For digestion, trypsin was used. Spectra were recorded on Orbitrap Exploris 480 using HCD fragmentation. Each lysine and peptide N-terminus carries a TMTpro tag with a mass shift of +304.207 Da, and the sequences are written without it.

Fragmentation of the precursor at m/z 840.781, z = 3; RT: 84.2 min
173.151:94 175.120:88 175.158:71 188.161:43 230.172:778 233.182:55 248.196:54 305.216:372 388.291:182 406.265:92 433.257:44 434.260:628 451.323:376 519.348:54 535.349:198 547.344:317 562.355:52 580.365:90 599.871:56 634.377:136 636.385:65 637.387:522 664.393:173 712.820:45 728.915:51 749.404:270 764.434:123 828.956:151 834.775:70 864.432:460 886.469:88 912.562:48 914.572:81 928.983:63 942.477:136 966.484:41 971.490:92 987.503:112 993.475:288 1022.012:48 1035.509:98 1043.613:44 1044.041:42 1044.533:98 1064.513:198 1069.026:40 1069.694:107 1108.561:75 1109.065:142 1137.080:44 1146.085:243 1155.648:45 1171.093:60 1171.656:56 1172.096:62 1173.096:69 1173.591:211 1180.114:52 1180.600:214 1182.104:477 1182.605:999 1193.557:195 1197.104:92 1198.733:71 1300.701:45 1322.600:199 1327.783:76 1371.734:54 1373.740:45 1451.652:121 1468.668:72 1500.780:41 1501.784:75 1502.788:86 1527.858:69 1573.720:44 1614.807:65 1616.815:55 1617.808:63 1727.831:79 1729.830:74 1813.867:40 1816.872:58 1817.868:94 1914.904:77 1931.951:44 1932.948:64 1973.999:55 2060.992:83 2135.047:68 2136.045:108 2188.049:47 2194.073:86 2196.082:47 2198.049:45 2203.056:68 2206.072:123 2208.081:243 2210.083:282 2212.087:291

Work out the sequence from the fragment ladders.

The precursor appears at m/z 840.781 with charge 3+; its neutral mass is 2519.321 Da.

Beginning at water plus a proton (19.018), read the y ions from the C-terminus:
y1 451.323: +432.305 = K(+304.21)
y2 580.365: +129.042 = E
y3 637.387: +57.022 = G
y4 1069.694: +432.307 = K(+304.21)
y5 1198.733: +129.039 = E
y6 1327.783: +129.050 = E
y8 1527.858: +200.075 = perhaps A + E, or C + P (order unknown)
y(n) 1973.999: +446.141 = a gap that this step does not resolve
From the last y ion to the intact peptide (MH+): 546.33 = perhaps E + L/I, after taking off the terminal +304.21 (order unknown)

b series, read from the N-terminus, beginning at a proton (1.007):
b1 434.260: +433.253 = E with the terminal +304.21
b2 547.344: +113.084 = L/I
b3 634.377: +87.033 = S
b4 749.404: +115.027 = D
b5 864.432: +115.028 = D
b6 993.475: +129.043 = E
b7 1064.513: +71.038 = A
b8 1193.557: +129.044 = E
b9 1322.600: +129.043 = E
b10 1451.652: +129.052 = E

Spectrum assigned to EISDDEAEEEKGEK (calc. 2519.306 Da). The steps do not tell L from I, so the letters chosen there are not shown by the ladders.

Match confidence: 99%
Fragment ions:
305.22  intact tag
406.27  a1
434.26  b1
451.32  y1
519.35  a2
535.35  y4^2
547.34  b2
562.36  y2-18
580.37  y2
599.87  y5^2
634.38  b3
637.39  y3
664.39  y6^2
728.92  y7^2
749.40  b4
764.43  y8^2
828.96  y9^2
834.78  p-18^3
864.43  b5
886.47  y10^2
942.48  b11^2
987.50  y12^2
993.48  b6
1035.51  b13^2
1044.04  y13^2
1044.53  y13^2 13C
1064.51  b7
1069.69  y4
1193.56  b8
1198.73  y5
1322.60  b9
1327.78  y6
1451.65  b10
1527.86  y8
1974.00  y12